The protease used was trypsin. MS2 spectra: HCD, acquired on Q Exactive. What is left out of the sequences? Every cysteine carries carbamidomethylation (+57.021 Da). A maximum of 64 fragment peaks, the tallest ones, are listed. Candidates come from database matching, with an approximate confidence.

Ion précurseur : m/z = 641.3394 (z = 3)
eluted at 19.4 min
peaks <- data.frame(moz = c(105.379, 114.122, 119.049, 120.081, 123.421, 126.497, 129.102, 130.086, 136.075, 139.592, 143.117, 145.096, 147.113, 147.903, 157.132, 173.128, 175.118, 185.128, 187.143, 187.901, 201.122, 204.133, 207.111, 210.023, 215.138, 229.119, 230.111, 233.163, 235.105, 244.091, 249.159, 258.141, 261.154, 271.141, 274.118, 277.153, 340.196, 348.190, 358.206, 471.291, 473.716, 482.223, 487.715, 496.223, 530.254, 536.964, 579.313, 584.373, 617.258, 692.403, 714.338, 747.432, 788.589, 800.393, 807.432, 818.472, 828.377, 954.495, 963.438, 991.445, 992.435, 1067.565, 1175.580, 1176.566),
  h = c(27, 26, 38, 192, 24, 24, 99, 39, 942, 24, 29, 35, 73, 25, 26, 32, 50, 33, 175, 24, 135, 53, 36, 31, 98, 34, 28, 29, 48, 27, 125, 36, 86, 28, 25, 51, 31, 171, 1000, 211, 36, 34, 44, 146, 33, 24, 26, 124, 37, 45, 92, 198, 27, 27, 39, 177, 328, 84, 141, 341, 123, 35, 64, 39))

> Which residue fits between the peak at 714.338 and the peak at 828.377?
It works out to 114.039, which fits asparagine (N) (residue mass 114.043).

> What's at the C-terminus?
Lysine [K].

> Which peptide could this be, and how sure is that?
EARDELNYLAYIIPGGK
Assignment confidence: 99%

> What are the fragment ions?
129.102: y1-H2O, 130.086: y1-NH3, 136.075: imm(Y), 147.113: y1, 157.132: int LA-CO, 185.128: int LA, 204.133: y2, 207.111: int AY-CO, 235.105: int AY, 249.159: int YL-CO, 261.154: y3, 277.153: int YL, 340.196: y4-H2O, 348.190: int YLA, 358.206: y4, 471.291: y5, 487.715: b8-NH3++, 496.223: b8++, 584.373: y6, 714.338: b6, 747.432: y7, 818.472: y8, 828.377: b7, 991.445: b8

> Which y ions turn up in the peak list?
y1, y2, y3, y4, y5, y6, y7 and y8.